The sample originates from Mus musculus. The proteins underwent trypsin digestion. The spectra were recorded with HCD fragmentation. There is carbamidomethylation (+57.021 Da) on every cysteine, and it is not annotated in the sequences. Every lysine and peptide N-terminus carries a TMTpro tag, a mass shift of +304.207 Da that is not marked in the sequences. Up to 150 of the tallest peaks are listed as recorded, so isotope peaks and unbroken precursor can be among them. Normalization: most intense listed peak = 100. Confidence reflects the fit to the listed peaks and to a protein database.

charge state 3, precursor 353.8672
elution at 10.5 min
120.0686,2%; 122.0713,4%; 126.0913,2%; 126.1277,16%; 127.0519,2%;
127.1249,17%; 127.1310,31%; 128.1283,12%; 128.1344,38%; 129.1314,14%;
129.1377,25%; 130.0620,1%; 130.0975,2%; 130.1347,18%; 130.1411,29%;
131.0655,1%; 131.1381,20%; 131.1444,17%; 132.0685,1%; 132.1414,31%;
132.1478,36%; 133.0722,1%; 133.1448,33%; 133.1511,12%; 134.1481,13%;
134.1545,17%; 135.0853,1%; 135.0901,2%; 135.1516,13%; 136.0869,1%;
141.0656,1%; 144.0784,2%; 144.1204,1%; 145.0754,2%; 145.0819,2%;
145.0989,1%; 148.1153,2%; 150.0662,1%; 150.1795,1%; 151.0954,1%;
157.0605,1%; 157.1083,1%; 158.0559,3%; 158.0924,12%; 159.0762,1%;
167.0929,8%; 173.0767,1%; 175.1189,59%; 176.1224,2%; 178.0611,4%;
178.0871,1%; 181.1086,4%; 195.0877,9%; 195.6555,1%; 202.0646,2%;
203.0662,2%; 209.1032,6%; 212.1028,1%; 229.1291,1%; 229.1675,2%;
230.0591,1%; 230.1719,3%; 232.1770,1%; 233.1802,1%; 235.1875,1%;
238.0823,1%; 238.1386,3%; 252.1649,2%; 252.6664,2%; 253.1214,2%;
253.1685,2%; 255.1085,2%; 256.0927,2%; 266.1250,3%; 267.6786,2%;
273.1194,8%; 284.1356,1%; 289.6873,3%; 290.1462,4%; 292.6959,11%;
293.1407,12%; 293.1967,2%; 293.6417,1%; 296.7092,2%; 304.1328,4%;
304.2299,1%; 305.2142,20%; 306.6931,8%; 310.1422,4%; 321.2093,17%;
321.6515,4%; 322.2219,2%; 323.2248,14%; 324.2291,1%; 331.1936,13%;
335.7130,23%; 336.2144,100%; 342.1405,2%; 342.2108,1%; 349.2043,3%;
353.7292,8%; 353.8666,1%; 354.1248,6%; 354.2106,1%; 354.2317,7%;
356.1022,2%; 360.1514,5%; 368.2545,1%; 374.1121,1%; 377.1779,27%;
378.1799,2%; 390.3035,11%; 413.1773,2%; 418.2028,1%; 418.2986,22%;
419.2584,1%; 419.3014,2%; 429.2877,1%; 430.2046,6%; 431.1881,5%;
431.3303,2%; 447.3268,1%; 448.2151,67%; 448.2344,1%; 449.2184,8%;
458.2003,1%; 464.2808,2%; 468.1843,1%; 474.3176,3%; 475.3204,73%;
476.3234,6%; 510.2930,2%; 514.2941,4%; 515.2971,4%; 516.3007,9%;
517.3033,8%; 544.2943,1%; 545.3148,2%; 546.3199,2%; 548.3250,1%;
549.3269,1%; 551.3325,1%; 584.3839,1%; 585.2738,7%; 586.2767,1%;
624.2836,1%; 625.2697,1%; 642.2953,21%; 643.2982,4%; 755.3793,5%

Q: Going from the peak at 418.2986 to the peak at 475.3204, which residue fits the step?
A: That is a gap of 57.0218, so it matches glycine (G) (residue mass 57.0215).

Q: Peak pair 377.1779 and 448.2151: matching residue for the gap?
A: Taking the difference yields 71.0372, in agreement with alanine (A), residue mass 71.0371.

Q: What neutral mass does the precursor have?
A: Taking the proton mass 1.00728 off the m/z and then multiplying by 3 gives 1058.580 Da.

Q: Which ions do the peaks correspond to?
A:
* 175.1189 = y1 +R
* 290.1462 = y2 +D
* 377.1779 = y3 +S
* 448.2151 = y4 +A
* 585.2738 = y5 +H
* 293.1407 = y5++
* 642.2953 = y6 +G
* 321.6515 = y6++
* 418.2986 = b1 +L
* 475.3204 = b2 +G
* 306.6931 = b3++ +H
* 342.2108 = b4++ +A
* 157.1083 = y1-H2O
* 158.0924 = y1-NH3
* 273.1194 = y2-NH3
* 360.1514 = y3-NH3
* 430.2046 = y4-H2O
* 431.1881 = y4-NH3
* 284.1356 = y5-H2O++
* 624.2836 = y6-H2O
* 625.2697 = y6-NH3
* 390.3035 = a1
* 447.3268 = a2
* 584.3839 = a3
* 353.8666 = precursor+++
* 141.0656 = int. AS-H2O
* 159.0762 = int. AS
* 167.0929 = int. GH-CO
* 181.1086 = int. HA-CO
* 195.0877 = int. GH
* 203.0662 = int. SD
* 209.1032 = int. HA
* 266.1250 = int. GHA
* 305.2142 = intact tag
* 126.1277 = reporter
* 127.1249 = reporter
* 127.1310 = reporter
* 128.1283 = reporter
* 128.1344 = reporter
* 129.1314 = reporter
* 129.1377 = reporter
* 130.1347 = reporter
* 130.1411 = reporter
* 131.1381 = reporter
* 131.1444 = reporter
* 132.1414 = reporter
* 132.1478 = reporter
* 133.1448 = reporter
* 133.1511 = reporter
* 134.1481 = reporter
* 134.1545 = reporter
* 135.1516 = reporter
* 176.1224 = y1 M+1
* 293.6417 = y5++ M+1
* 378.1799 = y3 M+1
* 419.3014 = b1 M+1
* 449.2184 = y4 M+1
* 476.3234 = b2 M+1
* 586.2767 = y5 M+1
* 643.2982 = y6 M+1

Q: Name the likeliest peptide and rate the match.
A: LGHASDR
Confidence in the match: 99%

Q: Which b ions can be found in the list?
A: b1, b2, b3 and b4.

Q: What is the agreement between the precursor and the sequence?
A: By calculation the m/z is 353.8671, which means an error of +0.4 ppm.